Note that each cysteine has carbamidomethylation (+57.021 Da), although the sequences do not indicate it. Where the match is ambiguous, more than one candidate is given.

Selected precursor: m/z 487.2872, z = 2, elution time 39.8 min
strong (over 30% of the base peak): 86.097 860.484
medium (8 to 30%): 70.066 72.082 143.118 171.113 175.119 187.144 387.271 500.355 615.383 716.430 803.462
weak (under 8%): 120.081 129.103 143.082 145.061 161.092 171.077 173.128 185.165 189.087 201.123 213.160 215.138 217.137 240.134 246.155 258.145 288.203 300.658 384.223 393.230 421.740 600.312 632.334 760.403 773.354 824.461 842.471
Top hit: LGSTDLVLR
Conf.: 0.99
Modifications: none; Chemical formula: C42H76N12O14; Calculated mass: 972.5604 Da; Error: -0.6 ppm; Share of listed intensity explained: 82%; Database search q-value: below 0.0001; Residues the ladder does not order: none
What each peak is:
72.082: immonium V
86.097: immonium L/I
143.118: a(2)
145.061: int. GS
161.092: int. ST-CO
171.077: int. ST-H2O
171.113: b(2)
175.119: y(1)
185.165: int. LV-CO
189.087: int. ST
213.160: int. LV
240.134: b(3)-H2O
258.145: b(3)
288.203: y(2)
387.271: y(3)
393.230: y(7)-H2O++
421.740: y(8)-H2O++
500.355: y(4)
615.383: y(5)
716.430: y(6)
803.462: y(7)
842.471: y(8)-H2O
860.484: y(8)

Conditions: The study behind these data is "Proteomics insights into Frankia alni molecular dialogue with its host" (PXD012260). Sample: Frankia alni ACN14a. Experimental condition: strain: ACN14a. Proteins were cut into peptides with trypsin. The instrument was Q Exactive.